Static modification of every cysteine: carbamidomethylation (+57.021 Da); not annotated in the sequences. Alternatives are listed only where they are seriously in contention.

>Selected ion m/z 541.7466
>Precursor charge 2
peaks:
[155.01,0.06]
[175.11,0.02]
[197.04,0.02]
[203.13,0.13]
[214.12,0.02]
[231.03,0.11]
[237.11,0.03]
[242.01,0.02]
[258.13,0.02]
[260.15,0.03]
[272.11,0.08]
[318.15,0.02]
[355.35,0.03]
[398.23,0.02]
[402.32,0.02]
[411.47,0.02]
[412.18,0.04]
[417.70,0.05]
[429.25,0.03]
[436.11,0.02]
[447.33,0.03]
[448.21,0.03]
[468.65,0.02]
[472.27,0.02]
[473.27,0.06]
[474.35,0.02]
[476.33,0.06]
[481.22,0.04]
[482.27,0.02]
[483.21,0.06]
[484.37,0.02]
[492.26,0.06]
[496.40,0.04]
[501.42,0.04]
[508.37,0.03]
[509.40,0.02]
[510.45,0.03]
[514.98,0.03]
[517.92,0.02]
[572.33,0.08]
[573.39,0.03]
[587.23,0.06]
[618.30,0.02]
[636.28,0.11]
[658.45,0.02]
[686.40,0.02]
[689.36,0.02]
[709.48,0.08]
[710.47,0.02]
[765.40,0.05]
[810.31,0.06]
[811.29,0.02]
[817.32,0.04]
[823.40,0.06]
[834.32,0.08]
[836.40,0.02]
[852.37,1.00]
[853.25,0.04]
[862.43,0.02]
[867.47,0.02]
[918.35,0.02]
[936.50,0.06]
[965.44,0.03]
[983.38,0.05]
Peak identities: 476.33 y4; 636.28 y5 +C; 765.40 y6 +E; 852.37 y7 +S; 983.38 y8 +M; 231.03 b2 +VM; 447.33 b4 +SE; 936.50 b8; 834.32 y7-H2O; 965.44 y8-H2O; 429.25 b4-H2O; 918.35 b8-H2O; 203.13 a2; 853.25 y7 isotope
Sequence: VMSECSLEK
Confidence: 0.99
Also possible: none found
Mods: only the fixed ones
Elemental formula: C43H75N11O17S2
Calculated mass: 1081.4784 Da
Precursor mass error: +0.2 ppm
Explained intensity: 52%
Cleavages seen: 6 of 8
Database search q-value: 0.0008
Measured neutral mass: 1081.479 Da

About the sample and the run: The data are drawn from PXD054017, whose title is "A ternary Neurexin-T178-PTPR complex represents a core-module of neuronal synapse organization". Species listed for the study: Mus musculus and Rattus norvegicus. Recorded for this sample: material: brain membrane fraction; treatment: affinity purification with anti-NRX1A; method: Orbitrap Elite, CID top10. Digestion of the proteins employed trypsin. Expect fragment mass errors of up to 0.5 m/z.